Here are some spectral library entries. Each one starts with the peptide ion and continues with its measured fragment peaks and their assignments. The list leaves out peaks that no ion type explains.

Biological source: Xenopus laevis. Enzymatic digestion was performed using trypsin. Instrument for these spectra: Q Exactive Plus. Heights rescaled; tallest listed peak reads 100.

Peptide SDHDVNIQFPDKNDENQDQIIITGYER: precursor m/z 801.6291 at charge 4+
227.18	6	internal II
244.09	11	internal EN
455.15	16	b(4)
455.21	9	b(8)++
524.25	41	y(4)
554.22	15	b(5)
625.29	73	y(5)
668.26	29	b(6)
738.38	83	y(6)
781.35	36	b(7)
851.46	100	y(7)
877.88	13	b(15)++
892.39	5	b(8)-NH3
909.41	38	b(8)
934.91	6	b(16)++
964.55	25	y(8)
1092.61	10	y(9)
1120.48	15	b(19)++
Match probability: 99%

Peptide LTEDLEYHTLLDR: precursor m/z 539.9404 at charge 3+
136.08	15	imm Y
175.12	88	y(1)
187.14	80	a(2)
197.13	26	b(2)-H2O
201.12	35	internal DL-CO
203.10	31	internal TE-CO
215.14	46	b(2)
229.12	21	internal DL
231.10	23	internal TE
243.13	17	internal LE
245.08	33	internal ED
290.14	14	y(2)
301.13	15	internal YH
340.15	14	internal EDL-H2O
346.12	52	internal TED
358.16	25	internal EDL
368.71	19	y(6)-H2O++
377.71	31	y(6)++
403.23	28	y(3)
450.24	15	y(7)-H2O++
514.76	17	y(8)-H2O++
516.31	33	y(4)
523.77	15	y(8)++
580.31	33	y(9)++
617.36	98	y(5)
637.82	36	y(10)++
693.34	27	y(11)-H2O++
702.34	26	y(11)++
752.87	17	y(12)++
753.37	21	y(12)++ isotope
754.42	100	y(6)
917.48	80	y(7)
1046.53	45	y(8)
1274.64	15	y(10)
Match probability: 99%